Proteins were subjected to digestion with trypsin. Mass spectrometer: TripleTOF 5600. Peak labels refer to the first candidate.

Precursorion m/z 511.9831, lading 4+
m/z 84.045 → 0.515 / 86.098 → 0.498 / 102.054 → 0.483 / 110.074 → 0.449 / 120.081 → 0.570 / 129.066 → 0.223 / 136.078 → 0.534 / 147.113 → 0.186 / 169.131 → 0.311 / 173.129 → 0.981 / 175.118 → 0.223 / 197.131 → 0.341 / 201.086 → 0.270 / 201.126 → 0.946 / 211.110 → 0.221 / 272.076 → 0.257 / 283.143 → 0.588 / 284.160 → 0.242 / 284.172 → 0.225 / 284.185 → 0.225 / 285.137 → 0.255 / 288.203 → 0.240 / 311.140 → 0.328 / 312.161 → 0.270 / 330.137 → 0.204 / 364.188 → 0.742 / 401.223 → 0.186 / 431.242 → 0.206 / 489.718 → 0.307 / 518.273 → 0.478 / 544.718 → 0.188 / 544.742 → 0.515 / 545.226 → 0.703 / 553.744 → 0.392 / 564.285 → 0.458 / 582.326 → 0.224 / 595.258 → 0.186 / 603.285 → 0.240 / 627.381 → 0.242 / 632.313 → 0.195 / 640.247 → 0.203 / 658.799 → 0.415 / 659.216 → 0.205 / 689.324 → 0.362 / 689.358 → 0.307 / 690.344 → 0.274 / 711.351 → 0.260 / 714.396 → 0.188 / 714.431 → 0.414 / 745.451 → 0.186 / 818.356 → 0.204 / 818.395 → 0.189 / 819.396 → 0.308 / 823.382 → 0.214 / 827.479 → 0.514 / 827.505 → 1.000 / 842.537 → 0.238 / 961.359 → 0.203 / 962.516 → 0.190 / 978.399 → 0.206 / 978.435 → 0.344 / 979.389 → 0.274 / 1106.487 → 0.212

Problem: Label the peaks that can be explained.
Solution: {"147.113": "y1 +K", "284.172": "y2 +H", "431.242": "y3 +F", "518.273": "y4 +S", "632.313": "y5 +N", "689.324": "y6 +G", "818.395": "y7 +E", "978.399": "y8 +C(+57.02)", "489.718": "y8(2+)", "1106.487": "y9 +Q", "553.744": "y9(2+)", "201.126": "b2 +TV", "364.188": "b3 +Y", "544.742": "y9-H2O(2+)", "545.226": "y9-NH3(2+)", "658.799": "y11-H2O(2+)", "564.285": "b5-H2O", "173.129": "a2", "201.086": "internal AE", "283.143": "internal YF-CO", "285.137": "internal FH", "311.140": "internal YF", "84.045": "imm E-H2O", "102.054": "imm E", "110.074": "imm H", "120.081": "imm F", "136.078": "imm Y"}

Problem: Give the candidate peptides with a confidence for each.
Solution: TVYFAEEVQC(+57.02)EGNSFHK, almost certain

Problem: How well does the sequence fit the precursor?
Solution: A theoretical m/z of 511.9822 puts the error at +1.8 ppm.